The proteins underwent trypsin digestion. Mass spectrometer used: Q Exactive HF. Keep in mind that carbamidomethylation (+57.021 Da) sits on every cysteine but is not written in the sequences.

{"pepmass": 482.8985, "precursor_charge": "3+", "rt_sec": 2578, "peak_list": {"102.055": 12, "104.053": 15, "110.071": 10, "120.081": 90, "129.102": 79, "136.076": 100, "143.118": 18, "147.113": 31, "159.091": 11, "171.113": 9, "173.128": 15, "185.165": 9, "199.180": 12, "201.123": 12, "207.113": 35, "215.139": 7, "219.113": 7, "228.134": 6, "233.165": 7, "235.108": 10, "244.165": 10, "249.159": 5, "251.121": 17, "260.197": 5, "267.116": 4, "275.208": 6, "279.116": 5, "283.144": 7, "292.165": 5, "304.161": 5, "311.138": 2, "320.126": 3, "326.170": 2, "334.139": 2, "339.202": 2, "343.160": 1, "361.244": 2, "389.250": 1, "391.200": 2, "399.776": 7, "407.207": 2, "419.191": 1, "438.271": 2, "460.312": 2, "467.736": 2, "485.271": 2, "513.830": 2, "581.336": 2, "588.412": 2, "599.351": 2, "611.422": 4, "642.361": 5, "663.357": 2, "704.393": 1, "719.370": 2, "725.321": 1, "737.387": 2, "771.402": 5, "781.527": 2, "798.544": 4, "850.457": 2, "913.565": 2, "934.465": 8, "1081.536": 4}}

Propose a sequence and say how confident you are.
AYMFYEGFYKK, probability 0.99

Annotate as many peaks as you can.
147.113 (y1 +K), 275.208 (y2 +K), 438.271 (y3 +Y), 642.361 (y5 +GF), 771.402 (y6 +E), 934.465 (y7 +Y), 467.736 (y7(2+)), 1081.536 (y8 +F), 235.108 (b2 +AY), 129.102 (y1-18), 207.113 (a2), 251.121 (int. MF-28), 279.116 (int. MF), 283.144 (int. FY-28), 292.165 (int. YK), 311.138 (int. FY), 334.139 (int. EGF), 102.055 (imm(E)), 104.053 (imm(M)), 120.081 (imm(F)), 136.076 (imm(Y))

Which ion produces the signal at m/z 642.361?
m/z 642.361 corresponds to y5, i.e. the last 5 residues (GFYKK), charge 1+.

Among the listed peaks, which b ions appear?
b2.

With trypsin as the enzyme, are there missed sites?
1, after K10.